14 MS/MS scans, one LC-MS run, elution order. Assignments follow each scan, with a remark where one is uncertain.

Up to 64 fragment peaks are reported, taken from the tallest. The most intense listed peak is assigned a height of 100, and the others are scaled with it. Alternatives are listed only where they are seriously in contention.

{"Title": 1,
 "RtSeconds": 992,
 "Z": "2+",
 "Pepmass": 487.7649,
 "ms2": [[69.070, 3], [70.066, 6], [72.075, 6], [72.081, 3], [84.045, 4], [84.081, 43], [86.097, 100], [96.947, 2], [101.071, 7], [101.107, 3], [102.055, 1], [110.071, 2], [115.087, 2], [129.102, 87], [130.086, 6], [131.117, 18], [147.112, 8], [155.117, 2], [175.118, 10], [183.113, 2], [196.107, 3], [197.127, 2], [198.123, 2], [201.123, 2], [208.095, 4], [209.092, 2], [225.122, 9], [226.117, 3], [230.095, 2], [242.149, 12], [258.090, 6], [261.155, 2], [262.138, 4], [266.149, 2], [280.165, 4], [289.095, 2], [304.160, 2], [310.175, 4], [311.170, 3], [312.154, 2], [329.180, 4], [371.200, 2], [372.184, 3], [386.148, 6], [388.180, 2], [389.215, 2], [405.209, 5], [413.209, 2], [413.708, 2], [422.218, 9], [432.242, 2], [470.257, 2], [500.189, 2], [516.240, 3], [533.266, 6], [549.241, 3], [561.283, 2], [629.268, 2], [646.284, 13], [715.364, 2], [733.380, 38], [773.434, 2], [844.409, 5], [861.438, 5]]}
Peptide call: IQSLQTER
Posterior probability: 99%
Interpreted peaks: 86.097 -> imm(L/I), 733.380 -> y6, 242.149 -> b2, 175.118 -> y1, 225.122 -> b2-NH3, 422.218 -> y7-H2O 2+, 101.071 -> imm(Q), 533.266 -> y4, 844.409 -> y7-NH3, 405.209 -> y3, 861.438 -> y7, 329.180 -> b3, 84.045 -> imm(E-H2O), 311.170 -> b3-H2O, 516.240 -> y4-NH3, 201.123 -> int SL, 304.160 -> y2, 388.180 -> y3-NH3, 183.113 -> int SL-H2O, 312.154 -> b3-NH3, 715.364 -> y6-H2O, 102.055 -> imm(E)

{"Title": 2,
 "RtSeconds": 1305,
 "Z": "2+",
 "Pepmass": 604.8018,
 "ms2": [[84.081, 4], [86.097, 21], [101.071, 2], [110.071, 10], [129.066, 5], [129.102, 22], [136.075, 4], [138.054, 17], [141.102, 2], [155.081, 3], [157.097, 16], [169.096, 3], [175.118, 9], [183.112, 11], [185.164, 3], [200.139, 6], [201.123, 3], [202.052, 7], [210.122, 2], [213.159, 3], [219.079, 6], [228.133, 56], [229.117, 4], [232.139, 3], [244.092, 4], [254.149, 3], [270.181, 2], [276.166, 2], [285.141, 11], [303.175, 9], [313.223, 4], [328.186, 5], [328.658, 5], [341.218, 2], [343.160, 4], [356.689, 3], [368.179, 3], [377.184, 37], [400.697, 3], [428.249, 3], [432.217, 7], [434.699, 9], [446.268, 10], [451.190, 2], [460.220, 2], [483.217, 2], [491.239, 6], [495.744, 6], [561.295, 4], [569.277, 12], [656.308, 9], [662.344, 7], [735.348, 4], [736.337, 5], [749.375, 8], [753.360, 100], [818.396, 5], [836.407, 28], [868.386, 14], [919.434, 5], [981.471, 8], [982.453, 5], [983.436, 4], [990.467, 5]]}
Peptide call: AGVLDPSHEAGR
Posterior probability: 99%
Interpreted peaks: 753.360 -> y7, 228.133 -> b3, 377.184 -> y7 2+, 86.097 -> imm(L/I), 868.386 -> y8, 569.277 -> y5, 110.071 -> imm(H), 303.175 -> y3, 434.699 -> y8 2+, 175.118 -> y1, 656.308 -> y6, 981.471 -> y9, 432.217 -> y4, 491.239 -> y9 2+, 200.139 -> a3, 328.186 -> int VLD, 328.658 -> y6 2+, 129.066 -> b2, 736.337 -> y7-NH3, 229.117 -> int LD, 735.348 -> y7-H2O, 313.223 -> a4, 185.164 -> int VL-CO, 368.179 -> y7-H2O 2+, 213.159 -> int VL, 201.123 -> int LD-CO, 232.139 -> y2, 101.071 -> a2, 341.218 -> b4, 210.122 -> b3-H2O, 270.181 -> int GVL, 451.190 -> int PSHE
Probably co-isolated: GVAM[Oxidation]SSTDGLTR [z=2] - 157.097 -> b2, 276.166 -> y2, 446.268 -> y4, 561.295 -> y5, 662.344 -> y6, 749.375 -> y7, 836.407 -> y8, 983.436 -> y9

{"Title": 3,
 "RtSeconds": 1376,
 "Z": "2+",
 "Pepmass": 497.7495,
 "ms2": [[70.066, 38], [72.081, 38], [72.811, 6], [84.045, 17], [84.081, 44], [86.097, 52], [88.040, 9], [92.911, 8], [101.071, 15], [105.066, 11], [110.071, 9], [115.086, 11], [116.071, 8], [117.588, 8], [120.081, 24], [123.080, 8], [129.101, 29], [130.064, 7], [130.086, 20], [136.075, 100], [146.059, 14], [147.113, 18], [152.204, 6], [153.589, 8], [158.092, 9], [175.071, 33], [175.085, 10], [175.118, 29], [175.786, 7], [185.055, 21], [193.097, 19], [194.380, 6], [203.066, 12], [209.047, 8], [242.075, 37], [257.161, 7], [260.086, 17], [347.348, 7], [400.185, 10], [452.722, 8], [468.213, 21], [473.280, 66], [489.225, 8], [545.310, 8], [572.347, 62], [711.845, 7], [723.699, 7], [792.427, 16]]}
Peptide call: DSGYVVQAR
Posterior probability: 99%
Interpreted peaks: 136.075 -> imm(Y), 473.280 -> y4, 572.347 -> y5, 72.081 -> imm(V), 242.075 -> b3-H2O, 175.071 -> a2, 175.118 -> y1, 185.055 -> b2-H2O, 260.086 -> b3, 84.045 -> imm(Q-NH3), 792.427 -> y7, 101.071 -> imm(Q), 203.066 -> b2, 158.092 -> y1-NH3, 88.040 -> a1

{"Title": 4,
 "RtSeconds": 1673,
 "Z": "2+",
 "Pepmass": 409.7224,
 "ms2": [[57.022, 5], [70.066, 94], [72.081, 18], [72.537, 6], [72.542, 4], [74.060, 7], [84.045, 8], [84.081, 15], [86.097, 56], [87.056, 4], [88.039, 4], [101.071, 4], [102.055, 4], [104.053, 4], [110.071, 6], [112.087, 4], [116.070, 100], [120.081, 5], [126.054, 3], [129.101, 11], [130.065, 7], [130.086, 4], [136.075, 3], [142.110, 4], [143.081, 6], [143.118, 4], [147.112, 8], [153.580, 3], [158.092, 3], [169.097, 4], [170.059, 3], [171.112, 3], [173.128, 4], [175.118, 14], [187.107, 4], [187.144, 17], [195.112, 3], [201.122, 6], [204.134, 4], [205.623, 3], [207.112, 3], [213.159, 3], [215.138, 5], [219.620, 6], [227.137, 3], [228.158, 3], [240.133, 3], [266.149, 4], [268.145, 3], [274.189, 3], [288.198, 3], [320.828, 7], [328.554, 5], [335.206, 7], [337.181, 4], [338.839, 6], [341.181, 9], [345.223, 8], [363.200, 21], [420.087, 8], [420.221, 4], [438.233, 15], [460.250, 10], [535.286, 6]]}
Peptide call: TPAAPPPAP
Posterior probability: 98%
Interpreted peaks: 116.070 -> y1, 70.066 -> imm(P), 363.200 -> y4-H2O, 438.233 -> b5, 341.181 -> b4, 74.060 -> a1, 535.286 -> b6, 187.107 -> y2, 266.149 -> y3-H2O, 420.221 -> b5-H2O, 169.097 -> y2-H2O, 240.133 -> int PAA, 171.112 -> a2

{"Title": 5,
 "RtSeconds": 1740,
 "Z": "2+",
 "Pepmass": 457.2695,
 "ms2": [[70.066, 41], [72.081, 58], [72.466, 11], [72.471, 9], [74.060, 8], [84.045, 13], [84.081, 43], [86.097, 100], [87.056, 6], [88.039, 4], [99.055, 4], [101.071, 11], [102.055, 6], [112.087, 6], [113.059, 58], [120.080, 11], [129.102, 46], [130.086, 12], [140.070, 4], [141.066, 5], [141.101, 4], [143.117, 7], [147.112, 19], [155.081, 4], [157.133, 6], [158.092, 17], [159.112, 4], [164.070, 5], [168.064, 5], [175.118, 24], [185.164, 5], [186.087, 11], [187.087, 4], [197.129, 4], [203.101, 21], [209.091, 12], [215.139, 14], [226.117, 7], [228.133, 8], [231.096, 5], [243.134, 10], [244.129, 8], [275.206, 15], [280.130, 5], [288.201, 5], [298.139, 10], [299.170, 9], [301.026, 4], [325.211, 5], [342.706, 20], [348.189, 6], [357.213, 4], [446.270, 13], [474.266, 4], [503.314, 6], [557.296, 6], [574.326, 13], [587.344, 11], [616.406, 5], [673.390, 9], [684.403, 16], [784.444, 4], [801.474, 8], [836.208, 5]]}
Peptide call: EPADIIKK
Posterior probability: 75%
Alternatives: none of these (prob. 25%)
Interpreted peaks: 86.097 -> imm(L/I), 129.102 -> y1-H2O, 84.081 -> imm(K-NH3), 70.066 -> imm(P), 147.112 -> y1, 275.206 -> y2, 84.045 -> imm(E-H2O), 130.086 -> y1-NH3, 209.091 -> b2-H2O, 298.139 -> b3, 102.055 -> a1, 280.130 -> b3-H2O, 616.406 -> y5, 88.039 -> imm(D)

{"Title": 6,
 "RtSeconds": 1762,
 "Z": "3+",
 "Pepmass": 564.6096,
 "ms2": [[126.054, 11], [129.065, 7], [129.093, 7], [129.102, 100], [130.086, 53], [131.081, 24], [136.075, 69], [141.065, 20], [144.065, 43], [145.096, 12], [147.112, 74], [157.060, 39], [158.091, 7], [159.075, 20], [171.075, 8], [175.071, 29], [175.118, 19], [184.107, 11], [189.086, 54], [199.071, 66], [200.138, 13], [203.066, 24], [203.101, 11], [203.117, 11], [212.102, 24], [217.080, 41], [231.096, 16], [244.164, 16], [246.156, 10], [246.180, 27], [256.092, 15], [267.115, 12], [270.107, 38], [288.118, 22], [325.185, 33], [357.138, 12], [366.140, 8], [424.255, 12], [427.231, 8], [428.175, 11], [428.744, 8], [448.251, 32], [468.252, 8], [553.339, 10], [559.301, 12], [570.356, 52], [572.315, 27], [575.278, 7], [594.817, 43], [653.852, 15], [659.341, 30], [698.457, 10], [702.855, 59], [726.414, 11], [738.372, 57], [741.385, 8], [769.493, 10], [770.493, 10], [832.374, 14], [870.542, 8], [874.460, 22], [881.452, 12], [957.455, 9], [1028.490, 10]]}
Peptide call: DTASEASRPTLDATTR
Posterior probability: 99%
Interpreted peaks: 199.071 -> b2-H2O, 702.855 -> y13 2+, 738.372 -> y14 2+, 189.086 -> a2, 594.817 -> y11 2+, 217.080 -> b2, 270.107 -> b3-H2O, 448.251 -> y4, 659.341 -> y12 2+, 874.460 -> y8, 288.118 -> b3, 175.118 -> y1, 559.301 -> y10 2+, 357.138 -> b4-H2O, 158.091 -> y1-NH3

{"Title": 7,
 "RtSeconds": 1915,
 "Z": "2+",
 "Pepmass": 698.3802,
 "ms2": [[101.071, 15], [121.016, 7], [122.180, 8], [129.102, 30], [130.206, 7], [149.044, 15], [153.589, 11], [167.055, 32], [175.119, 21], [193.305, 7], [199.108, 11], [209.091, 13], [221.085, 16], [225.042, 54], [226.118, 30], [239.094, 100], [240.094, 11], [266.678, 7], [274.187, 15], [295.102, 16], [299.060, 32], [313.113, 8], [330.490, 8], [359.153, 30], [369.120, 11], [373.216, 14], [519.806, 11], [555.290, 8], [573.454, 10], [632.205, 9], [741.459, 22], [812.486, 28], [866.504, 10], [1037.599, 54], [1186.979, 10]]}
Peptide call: DKDPQAGLVVTPR
Posterior probability: 90%
Interpreted peaks: 1037.599 -> y10, 359.153 -> b3, 226.118 -> b2-H2O, 812.486 -> y8, 741.459 -> y7, 175.119 -> y1, 101.071 -> imm(Q), 373.216 -> y3

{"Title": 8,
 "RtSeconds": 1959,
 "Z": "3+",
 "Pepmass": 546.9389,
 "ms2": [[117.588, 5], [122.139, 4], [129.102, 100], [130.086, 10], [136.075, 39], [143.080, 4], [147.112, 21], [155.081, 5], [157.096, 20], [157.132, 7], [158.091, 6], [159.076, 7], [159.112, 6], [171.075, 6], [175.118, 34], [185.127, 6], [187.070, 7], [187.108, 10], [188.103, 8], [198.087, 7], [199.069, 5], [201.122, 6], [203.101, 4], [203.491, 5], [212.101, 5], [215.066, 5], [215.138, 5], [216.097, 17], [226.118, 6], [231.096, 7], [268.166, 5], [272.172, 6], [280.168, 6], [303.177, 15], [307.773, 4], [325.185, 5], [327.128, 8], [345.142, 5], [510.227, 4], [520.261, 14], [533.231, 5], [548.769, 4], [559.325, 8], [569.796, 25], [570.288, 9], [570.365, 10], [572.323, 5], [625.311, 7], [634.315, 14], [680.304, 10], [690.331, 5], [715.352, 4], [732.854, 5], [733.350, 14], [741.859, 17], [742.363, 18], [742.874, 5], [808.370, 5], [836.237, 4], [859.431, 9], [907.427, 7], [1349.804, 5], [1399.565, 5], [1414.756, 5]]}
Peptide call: GVNTEVYTTDEVRR
Posterior probability: 90%
Interpreted peaks: 129.102 -> a2, 136.075 -> imm(Y), 175.118 -> y1, 569.796 -> y9 2+, 157.096 -> b2, 742.363 -> y12 2+ iso1, 216.097 -> int NT, 741.859 -> y12 2+, 520.261 -> y8 2+, 634.315 -> y10 2+, 733.350 -> y12-NH3 2+, 859.431 -> y7-NH3, 188.103 -> int NT-CO, 327.128 -> int NTE-H2O, 559.325 -> y4, 625.311 -> y10-H2O 2+, 198.087 -> int NT-H2O, 231.096 -> int TE, 280.168 -> y4 2+, 158.091 -> y1-NH3, 732.854 -> b13 2+, 345.142 -> int NTE, 203.101 -> int TT

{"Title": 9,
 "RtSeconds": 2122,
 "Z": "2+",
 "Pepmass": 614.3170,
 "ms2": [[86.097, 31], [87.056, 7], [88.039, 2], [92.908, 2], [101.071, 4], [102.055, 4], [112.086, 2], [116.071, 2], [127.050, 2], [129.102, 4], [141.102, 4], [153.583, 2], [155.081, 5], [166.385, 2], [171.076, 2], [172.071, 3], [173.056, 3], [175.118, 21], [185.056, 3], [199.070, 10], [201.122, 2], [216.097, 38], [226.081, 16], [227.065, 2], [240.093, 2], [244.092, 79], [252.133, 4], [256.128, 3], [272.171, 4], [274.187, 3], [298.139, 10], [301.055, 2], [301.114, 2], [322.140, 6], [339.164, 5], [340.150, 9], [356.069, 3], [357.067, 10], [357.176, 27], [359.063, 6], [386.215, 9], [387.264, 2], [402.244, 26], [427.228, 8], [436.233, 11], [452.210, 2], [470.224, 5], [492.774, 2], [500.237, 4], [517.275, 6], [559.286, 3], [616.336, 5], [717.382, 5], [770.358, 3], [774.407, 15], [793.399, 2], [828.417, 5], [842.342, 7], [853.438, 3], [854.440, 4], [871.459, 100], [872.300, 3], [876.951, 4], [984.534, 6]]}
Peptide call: NELPGTVDQVR
Posterior probability: 99%
Interpreted peaks: 871.459 -> y8, 244.092 -> b2, 216.097 -> a2, 86.097 -> imm(L/I), 357.176 -> b3, 402.244 -> y3, 175.118 -> y1, 226.081 -> b2-H2O, 774.407 -> y7, 436.233 -> y8 2+, 340.150 -> b3-NH3, 427.228 -> y8-H2O 2+, 87.056 -> a1, 984.534 -> y9, 517.275 -> y4, 616.336 -> y5, 339.164 -> b3-H2O, 470.224 -> int PGTVD, 717.382 -> y6, 155.081 -> int PG, 102.055 -> imm(E), 854.440 -> y8-NH3, 101.071 -> imm(Q), 256.128 -> int PGT, 274.187 -> y2, 227.065 -> b2-NH3, 492.774 -> y9 2+, 201.122 -> int TV, 88.039 -> imm(D), 112.086 -> imm(R-NH3)

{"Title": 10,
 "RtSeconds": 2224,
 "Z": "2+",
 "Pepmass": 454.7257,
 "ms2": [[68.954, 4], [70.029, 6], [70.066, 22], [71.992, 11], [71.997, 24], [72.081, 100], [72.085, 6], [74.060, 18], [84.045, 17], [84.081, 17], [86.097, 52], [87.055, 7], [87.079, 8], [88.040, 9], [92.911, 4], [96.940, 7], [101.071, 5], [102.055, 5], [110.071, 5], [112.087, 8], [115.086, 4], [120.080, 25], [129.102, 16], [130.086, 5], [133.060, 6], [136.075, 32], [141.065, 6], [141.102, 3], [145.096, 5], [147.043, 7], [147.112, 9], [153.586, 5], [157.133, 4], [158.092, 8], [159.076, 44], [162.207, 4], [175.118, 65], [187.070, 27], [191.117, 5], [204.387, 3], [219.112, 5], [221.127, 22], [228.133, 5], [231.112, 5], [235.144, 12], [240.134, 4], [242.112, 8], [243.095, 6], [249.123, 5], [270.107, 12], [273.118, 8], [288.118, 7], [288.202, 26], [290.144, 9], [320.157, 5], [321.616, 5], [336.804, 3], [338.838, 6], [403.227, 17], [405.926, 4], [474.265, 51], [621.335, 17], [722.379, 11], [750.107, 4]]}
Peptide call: DATFAIDR
Posterior probability: 99%
Interpreted peaks: 175.118 -> y1, 86.097 -> imm(L/I), 474.265 -> y4, 159.076 -> a2, 187.070 -> b2, 120.080 -> imm(F), 221.127 -> int TF-CO, 74.060 -> imm(T), 403.227 -> y3, 621.335 -> y5, 270.107 -> b3-H2O, 722.379 -> y6, 290.144 -> y2, 88.040 -> a1, 273.118 -> y2-NH3, 158.092 -> y1-NH3, 112.087 -> imm(R-NH3), 288.118 -> b3, 249.123 -> int TF, 219.112 -> int FA, 191.117 -> int FA-CO, 231.112 -> int TF-H2O, 320.157 -> int ATF

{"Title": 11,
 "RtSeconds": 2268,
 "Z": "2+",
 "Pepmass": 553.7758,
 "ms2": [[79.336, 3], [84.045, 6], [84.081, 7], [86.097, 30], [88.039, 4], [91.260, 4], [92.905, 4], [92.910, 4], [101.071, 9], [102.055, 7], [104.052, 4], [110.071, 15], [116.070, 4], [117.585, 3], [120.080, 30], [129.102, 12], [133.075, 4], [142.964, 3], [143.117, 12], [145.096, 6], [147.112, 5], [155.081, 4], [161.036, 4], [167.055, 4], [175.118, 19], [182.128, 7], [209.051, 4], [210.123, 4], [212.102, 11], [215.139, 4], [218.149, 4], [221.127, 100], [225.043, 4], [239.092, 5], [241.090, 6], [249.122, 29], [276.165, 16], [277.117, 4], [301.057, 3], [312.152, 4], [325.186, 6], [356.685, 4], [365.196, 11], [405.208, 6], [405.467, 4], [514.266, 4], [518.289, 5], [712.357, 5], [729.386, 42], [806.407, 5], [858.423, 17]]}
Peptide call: TFEPNLETR
Posterior probability: 99%
Interpreted peaks: 221.127 -> a2, 729.386 -> y6, 86.097 -> imm(L/I), 120.080 -> imm(F), 249.122 -> b2, 175.118 -> y1, 858.423 -> y7, 276.165 -> y2, 365.196 -> y6 2+, 212.102 -> int PN, 102.055 -> imm(E), 325.186 -> int PNL, 405.208 -> y3, 84.045 -> imm(E-H2O), 712.357 -> y6-NH3, 518.289 -> y4, 277.117 -> int FE, 356.685 -> y6-NH3 2+

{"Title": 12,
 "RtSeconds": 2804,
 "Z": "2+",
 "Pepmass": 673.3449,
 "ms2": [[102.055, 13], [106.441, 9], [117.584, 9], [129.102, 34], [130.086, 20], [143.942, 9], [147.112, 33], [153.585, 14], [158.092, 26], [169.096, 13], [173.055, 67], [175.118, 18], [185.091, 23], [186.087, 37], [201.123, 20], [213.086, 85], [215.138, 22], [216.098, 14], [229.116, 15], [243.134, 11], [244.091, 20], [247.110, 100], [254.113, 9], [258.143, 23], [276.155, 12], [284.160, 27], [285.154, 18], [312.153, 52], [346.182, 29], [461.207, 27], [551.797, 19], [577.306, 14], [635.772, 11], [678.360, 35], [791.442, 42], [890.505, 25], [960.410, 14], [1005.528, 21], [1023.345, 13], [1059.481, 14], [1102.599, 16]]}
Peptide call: DGAPDVITTTVEK
Posterior probability: 99%
Interpreted peaks: 173.055 -> b2, 312.153 -> int PDV, 791.442 -> y7, 678.360 -> y6, 129.102 -> y1-H2O, 147.112 -> y1, 890.505 -> y8, 258.143 -> y2-H2O, 1005.528 -> y9, 130.086 -> y1-NH3, 244.091 -> b3, 551.797 -> y10 2+, 1102.599 -> y10, 577.306 -> y5, 216.098 -> a3, 102.055 -> imm(E), 276.155 -> y2

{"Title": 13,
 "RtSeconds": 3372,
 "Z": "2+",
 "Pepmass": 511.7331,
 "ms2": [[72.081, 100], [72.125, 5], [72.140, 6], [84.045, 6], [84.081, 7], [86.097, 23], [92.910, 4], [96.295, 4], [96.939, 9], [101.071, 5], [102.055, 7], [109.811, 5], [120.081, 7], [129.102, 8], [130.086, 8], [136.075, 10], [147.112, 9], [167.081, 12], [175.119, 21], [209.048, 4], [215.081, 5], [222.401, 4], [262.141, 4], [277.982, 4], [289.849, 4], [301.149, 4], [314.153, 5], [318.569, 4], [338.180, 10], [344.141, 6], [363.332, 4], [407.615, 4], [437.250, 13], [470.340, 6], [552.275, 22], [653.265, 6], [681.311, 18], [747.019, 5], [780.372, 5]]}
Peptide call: [Gln->pyro-Glu]-QMVEDVYR
Posterior probability: 99%
Interpreted peaks: 72.081 -> imm(V), 552.275 -> y4, 175.119 -> y1, 681.311 -> y5, 437.250 -> y3, 338.180 -> y2, 136.075 -> imm(Y), 102.055 -> imm(E), 344.141 -> int VED, 84.045 -> a1, 314.153 -> a3, 215.081 -> a2, 101.071 -> imm(Q)

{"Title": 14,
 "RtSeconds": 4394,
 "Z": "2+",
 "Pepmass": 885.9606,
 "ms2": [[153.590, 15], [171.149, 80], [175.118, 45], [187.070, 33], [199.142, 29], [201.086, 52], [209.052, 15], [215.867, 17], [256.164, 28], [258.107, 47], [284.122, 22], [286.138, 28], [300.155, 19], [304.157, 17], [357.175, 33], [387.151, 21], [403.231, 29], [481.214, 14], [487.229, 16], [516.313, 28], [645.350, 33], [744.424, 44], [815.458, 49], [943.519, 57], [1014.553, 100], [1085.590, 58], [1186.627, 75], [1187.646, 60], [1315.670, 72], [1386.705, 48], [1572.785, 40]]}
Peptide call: VVGEAETAAQAVELVER
Posterior probability: 99%
Interpreted peaks: 1014.553 -> y9, 171.149 -> a2, 1186.627 -> y11, 1315.670 -> y12, 1085.590 -> y10, 943.519 -> y8, 201.086 -> int EA, 815.458 -> y7, 1386.705 -> y13, 258.107 -> int GEA, 175.118 -> y1, 744.424 -> y6, 1572.785 -> y15, 357.175 -> int VGEA, 187.070 -> int GE, 645.350 -> y5, 199.142 -> b2, 403.231 -> y3, 256.164 -> b3, 286.138 -> int VGE, 516.313 -> y4, 387.151 -> int GEAE, 300.155 -> int AVE, 304.157 -> y2

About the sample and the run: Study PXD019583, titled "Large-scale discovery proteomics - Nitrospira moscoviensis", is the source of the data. Sample: Nitrospira moscoviensis. enzyme=trypsin. Data were collected on Q Exactive.